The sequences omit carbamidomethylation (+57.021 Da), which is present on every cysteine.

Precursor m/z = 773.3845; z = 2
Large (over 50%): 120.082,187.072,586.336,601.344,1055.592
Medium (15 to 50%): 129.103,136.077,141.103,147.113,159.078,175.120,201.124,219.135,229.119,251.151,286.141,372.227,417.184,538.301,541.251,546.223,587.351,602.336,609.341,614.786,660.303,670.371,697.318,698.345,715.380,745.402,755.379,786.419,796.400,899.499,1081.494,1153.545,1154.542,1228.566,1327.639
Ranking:
  LHSTVAGGEDNFVLS (prob. 90%)
Calculated monoisotopic mass: 1544.7471 Da; Peptide ends: one end was not made by the enzyme; Order taken from the database: L1-H2, S3-V5, G7-N11, L14-S15
Annotation:
| m/z | ion |
|---|---|
| 120.082 | immonium F |
| 201.124 | y2-H2O |
| 219.135 | y2 |
| 251.151 | b2 |
| 538.301 | b5 |
| 541.251 | b11²⁺ |
| 609.341 | b6 |
| 614.786 | b12²⁺ |
| 1081.494 | b11 |
| 1228.566 | b12 |
| 1327.639 | b13 |

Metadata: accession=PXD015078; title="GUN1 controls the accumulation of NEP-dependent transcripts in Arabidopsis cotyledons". The sample under study is from Arabidopsis thaliana. Recorded for this sample: strain: Col-0; genotype: wild type; material: seedlings (cotyledons); treatment: lincomycin; time: 6 days after sowing; extract: soluble protein fraction. The digestion used trypsin. For these measurements the instrument was Q Exactive.